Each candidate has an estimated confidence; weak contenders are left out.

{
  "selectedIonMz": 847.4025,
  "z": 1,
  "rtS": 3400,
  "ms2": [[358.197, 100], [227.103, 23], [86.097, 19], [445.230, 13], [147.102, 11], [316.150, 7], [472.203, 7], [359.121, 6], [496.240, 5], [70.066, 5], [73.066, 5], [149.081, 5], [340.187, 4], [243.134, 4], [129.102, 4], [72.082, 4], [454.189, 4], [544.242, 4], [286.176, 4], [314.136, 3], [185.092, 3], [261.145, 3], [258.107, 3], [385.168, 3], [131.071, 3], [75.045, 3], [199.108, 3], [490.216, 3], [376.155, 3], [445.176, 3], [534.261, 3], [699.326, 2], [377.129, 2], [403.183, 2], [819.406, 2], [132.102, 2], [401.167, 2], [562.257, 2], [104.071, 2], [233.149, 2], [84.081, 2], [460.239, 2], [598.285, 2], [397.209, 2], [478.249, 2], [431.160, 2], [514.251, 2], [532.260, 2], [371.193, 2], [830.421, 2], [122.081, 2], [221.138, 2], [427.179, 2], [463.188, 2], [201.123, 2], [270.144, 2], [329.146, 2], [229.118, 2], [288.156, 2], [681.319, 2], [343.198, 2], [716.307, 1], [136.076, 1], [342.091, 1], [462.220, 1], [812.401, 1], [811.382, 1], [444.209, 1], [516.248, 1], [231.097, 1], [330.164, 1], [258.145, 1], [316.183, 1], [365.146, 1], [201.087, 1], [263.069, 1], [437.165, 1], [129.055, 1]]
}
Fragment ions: 132.102 y1; 261.145 y2; 358.197 y3; 445.230 y4; 532.260 y5; 316.150 b3; 403.183 b4; 490.216 b5; 716.307 b7; 243.134 y2-H2O; 340.187 y3-H2O; 514.251 y5-H2O; 385.168 b4-H2O; 472.203 b5-H2O; 288.156 a3; 462.220 a5; 185.092 int. SP; 199.108 int. PE-CO; 201.123 int. IS; 227.103 int. PE; 229.118 int. DI; 314.136 int. SPE; 401.167 int. SSPE; 70.066 P immonium; 86.097 L/I immonium
Top hit: SDISSPEL
Confidence: 98%
Runners-up: none found
Modifications: none | Molecular formula: C35H58N8O16 | Monoisotopic mass: 846.3971 Da | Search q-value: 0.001 | Organism: Homo sapiens | Residues whose order the peaks leave open: S1-I3

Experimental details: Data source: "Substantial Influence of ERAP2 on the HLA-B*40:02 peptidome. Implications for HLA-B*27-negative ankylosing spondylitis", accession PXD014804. The sample under study is from Homo sapiens. The study asks how the aminopeptidase ERAP2 shapes the peptide repertoire presented by HLA-B*40:02, an MHC class I allele linked to ankylosing spondylitis. HLA-B*40:02-bound peptides from wild-type and CRISPR ERAP2-knockout C1R-B*40:02 transfectant cells were compared by label-free quantitative LC-MS/MS, with three independent preparations per cell line. Sample details: strain: HMy2.C1R transfected with HLA-B*40:02; material: B lymphoblastoid cells; extract: HLA class I-bound peptides (W6/32 immunoaffinity, acid elution). Protease: none. Fragmentation was carried out by HCD, with Q Exactive as the instrument.